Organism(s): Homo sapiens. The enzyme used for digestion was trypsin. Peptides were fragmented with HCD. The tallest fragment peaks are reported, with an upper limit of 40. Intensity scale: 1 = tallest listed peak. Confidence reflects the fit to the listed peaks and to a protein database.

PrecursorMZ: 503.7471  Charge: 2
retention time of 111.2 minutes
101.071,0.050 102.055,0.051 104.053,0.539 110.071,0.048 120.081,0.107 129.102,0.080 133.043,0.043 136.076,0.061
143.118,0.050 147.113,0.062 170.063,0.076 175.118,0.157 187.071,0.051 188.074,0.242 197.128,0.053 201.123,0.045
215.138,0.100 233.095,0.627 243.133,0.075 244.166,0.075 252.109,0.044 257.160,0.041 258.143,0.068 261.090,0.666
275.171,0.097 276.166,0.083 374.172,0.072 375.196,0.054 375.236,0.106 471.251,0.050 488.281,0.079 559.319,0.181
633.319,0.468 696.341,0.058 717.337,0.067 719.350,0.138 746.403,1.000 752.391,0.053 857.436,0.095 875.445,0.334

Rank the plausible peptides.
{"MELEEVTR": "99%"}

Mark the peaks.
imm E (102.055); imm M (104.053); y1 (175.118); internal VT (201.123); internal EL-CO (215.138); a2 (233.095); internal EL (243.133); b2 (261.090); y2 (276.166); b3 (374.172); y3 (375.236); y5 (633.319); y6 (746.403); y7-H2O (857.436); y7 (875.445)